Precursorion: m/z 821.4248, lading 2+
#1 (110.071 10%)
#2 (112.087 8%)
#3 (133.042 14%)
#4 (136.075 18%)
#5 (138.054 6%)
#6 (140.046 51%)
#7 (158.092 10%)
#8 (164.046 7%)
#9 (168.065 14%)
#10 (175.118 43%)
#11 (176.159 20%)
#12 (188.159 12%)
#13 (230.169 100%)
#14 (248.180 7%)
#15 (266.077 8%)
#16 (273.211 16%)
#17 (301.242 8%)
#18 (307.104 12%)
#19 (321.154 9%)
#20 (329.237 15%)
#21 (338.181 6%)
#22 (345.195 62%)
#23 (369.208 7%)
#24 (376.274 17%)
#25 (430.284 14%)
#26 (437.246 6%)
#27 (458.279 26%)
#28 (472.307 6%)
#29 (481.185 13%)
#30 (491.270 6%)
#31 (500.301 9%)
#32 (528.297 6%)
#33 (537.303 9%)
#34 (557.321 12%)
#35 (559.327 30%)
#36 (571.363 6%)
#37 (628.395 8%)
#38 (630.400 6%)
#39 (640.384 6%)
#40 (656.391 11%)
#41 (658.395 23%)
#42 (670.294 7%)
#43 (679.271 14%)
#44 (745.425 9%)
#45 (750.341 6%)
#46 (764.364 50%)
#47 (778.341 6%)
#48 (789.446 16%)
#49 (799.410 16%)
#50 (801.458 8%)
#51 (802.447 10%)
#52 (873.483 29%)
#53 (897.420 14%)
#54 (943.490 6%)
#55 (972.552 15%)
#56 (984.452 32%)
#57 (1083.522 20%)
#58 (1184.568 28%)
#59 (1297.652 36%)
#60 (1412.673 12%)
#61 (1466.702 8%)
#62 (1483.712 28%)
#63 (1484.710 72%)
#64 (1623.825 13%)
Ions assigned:
175.118: y1 +R
338.181: y2 +Y
670.294: y5 +TAC(cam)
897.420: y8 +GAV
984.452: y9 +S
1083.522: y10 +V
1184.568: y11 +T
1297.652: y12 +L
345.195: b1 +(tmt)-D
458.279: b2 +L
559.327: b3 +T
658.395: b4 +V
745.425: b5 +S
802.447: b6 +G
873.483: b7 +A
972.552: b8 +V
158.092: y1-NH3
321.154: y2-NH3
481.185: y3-NH3
640.384: b4-H2O
430.284: a2
630.400: a4
112.087: Imm-R-NH3
133.042: Imm-C(cam)
136.075: Imm-Y
230.169: whole tag
Best hit: (tmt)-DLTVSGAVTAC(cam)YR [0.99]
Monoisotopic mass: 1640.8395 Da | Error: -2.7 ppm | Intensity explained: 52% | Protein match: 60S ribosomal protein L18a (NEMVEDRAFT_v1g163400, A7RW50) | Protein positions: 99-111 | Precursor neutral mass: 1640.835 Da

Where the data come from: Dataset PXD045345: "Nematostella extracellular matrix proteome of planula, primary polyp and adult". Biological source: Nematostella vectensis. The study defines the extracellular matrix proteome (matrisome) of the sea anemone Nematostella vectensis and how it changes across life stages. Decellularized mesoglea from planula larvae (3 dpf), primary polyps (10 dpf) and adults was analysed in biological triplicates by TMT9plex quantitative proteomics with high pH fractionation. Recorded for this sample: material: decellularized mesoglea (extracellular matrix). Cleaved with trypsin. What were the spectra measured on? Q Exactive.